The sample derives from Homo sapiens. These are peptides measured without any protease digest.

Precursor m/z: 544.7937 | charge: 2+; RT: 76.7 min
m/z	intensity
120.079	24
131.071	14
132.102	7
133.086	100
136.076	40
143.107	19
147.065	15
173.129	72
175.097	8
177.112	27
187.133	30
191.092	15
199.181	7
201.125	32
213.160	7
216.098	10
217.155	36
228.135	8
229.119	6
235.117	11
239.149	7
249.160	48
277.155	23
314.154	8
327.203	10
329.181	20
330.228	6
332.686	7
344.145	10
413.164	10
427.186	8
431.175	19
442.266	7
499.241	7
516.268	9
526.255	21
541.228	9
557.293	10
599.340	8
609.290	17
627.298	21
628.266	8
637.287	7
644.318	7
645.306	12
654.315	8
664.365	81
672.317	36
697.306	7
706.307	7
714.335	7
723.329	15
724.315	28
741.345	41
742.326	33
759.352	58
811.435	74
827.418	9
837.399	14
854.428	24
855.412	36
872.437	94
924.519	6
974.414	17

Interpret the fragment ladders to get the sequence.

The precursor m/z of 544.7937 at charge 2+ translates to a neutral mass of 1087.573 Da.

Series: b; read from: N-terminus; start: a proton (1.007):
b2 201.125: +200.118 = tentatively L/I + S, or T + V, order unknown
b4 431.175: +230.050 = possibly D + D
b6 645.306: +214.131 = tentatively L/I + T, order unknown
b7 759.352: +114.046 = N
b8 872.437: +113.085 = L/I
End of the b ladder to MH+ - H2O: 198.13 = possibly V + V

So far the sequence reads (200.118 Da)(230.050 Da)(214.131 Da)NL(198.13 Da), with masses in place of the unread parts. L is written for L/I.

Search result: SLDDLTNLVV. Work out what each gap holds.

200.118: SL, 200.116 by calculation
230.050: DD, 230.054 by calculation
214.131: LT, 214.132 by calculation
198.13: VV, 198.137 by calculation
Its calculated mass is 1087.576 Da, and the precursor gives 1087.573.

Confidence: confident
Assignments:
b_8: 872.437
a_2: 173.129
b_7: 759.352
b_7-H2O: 741.345
b_8-NH3: 855.412
y_2: 217.155
b_7-NH3: 742.326
b_2: 201.125
b_8-H2O: 854.428
b_6-H2O: 627.298
b_5-H2O: 526.255
int(LTN): 329.181
b_4: 431.175
b_6: 645.306
int(NLV): 327.203
b_4-H2O: 413.164
int(LDD): 344.145
int(LTNL): 442.266